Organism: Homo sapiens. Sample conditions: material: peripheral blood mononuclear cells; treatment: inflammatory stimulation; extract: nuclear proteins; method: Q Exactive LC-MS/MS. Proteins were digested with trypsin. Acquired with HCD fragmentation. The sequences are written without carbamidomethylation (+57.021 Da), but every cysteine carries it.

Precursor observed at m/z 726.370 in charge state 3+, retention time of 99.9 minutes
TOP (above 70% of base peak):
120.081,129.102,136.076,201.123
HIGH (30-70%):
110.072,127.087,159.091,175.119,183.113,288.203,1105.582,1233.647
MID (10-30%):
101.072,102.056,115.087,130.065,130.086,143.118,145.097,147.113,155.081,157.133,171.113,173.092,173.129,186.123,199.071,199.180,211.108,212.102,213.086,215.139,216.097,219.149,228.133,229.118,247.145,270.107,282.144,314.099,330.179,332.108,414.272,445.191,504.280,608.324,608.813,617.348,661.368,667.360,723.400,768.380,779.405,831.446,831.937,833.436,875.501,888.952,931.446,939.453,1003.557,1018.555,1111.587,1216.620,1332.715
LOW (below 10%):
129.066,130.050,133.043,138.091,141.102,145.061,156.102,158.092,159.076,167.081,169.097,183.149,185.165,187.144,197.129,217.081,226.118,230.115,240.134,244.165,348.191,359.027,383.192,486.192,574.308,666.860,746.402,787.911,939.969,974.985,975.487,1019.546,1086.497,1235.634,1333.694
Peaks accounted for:
101.07,immonium Q
102.06,a1+
158.09,y1-NH3+
175.12,y1+
201.12,a2+
211.11,b2-H2O+
229.12,b2+
282.14,b3-H2O+
288.20,y2+
314.10,int N(deam)SE-H2O
332.11,int N(deam)SE
383.19,b4-H2O+
445.19,int N(deam)SEL
504.28,y4+
608.32,y11-H2O++
608.81,y11-NH3++
666.86,y12++
667.36,y12++ M+1
723.40,y13++
746.40,y6+
779.41,y14-NH3++
787.91,y14++
831.45,y15++
833.44,y7+
888.95,y16++
974.99,y18++
975.49,y18++ M+1
1018.56,y9+
1105.58,y10+
1216.62,y11-NH3+
1233.65,y11+
1332.72,y12+
Matches:
#1 EVATN(deam)SELVQSGKSEISELR	0.99
Monoisotopic mass: 2176.0859 Da; Intensity explained: 35%; Bond coverage: 14 of 19